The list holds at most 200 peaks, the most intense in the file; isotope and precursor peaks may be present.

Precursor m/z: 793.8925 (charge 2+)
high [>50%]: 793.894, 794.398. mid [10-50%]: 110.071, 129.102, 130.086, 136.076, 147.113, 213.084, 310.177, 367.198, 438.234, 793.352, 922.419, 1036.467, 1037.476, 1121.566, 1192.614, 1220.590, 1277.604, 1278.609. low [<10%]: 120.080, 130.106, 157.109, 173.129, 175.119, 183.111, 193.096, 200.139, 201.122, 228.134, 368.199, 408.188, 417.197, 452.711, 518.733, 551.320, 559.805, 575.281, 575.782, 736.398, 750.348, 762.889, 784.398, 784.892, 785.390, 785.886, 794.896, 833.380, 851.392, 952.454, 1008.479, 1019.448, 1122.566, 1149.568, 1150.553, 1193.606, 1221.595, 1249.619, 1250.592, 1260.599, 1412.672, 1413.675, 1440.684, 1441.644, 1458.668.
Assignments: 794.398 [prec++ M+1], 793.894 [prec++], 136.076 [Imm-Y], 1036.467 [b9+], 1277.604 [b12+], 367.198 [y3+], 129.102 [y1-H2O+], 147.113 [y1+], 310.177 [y2+], 1278.609 [b12+ M+1], 438.234 [y4+], 130.086 [y1-NH3+], 1220.590 [b11+], 1037.476 [b9+ M+1], 922.419 [b8+], 1121.566 [a10+], 785.390 [prec-NH3++], 200.139 [internal NL-CO], 1149.568 [b10+], 452.711 [b8-H2O++], 1221.595 [b11+ M+1], 784.892 [prec-H2O++], 1412.672 [y13-H2O+], 1122.566 [a10+ M+1], 575.281 [b10++], 1249.619 [a12+], 851.392 [b7+], 785.886 [prec-NH3++ M+1], 1440.684 [b13+], 1019.448 [b9-NH3+], 518.733 [b9++], 833.380 [b7-H2O+], 1413.675 [y13-H2O+ M+1], 794.896 [prec++ M+2], 551.320 [y5+], 417.197 [b7-H2O++], 575.782 [b10++ M+1], 120.080 [Imm-F], 736.398 [y7+], 368.199 [y3+ M+1], 750.348 [b6+], 1260.599 [b12-NH3+], 130.106 [y1-H2O+ M+1], 1008.479 [a9+], 228.134 [internal NL]
ID: RFEESTTANLAGYK 99%
Mods: none | Theoretical neutral mass: 1585.7736 Da | Backbone bonds with an ion: 8 of 13 | Residues the ladder does not order: R1-T6

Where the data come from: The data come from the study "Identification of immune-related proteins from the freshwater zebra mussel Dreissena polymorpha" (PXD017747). Sample source (organism): Dreissena polymorpha. The peptides come from proteins digested with trypsin. The instrument used was Q Exactive HF.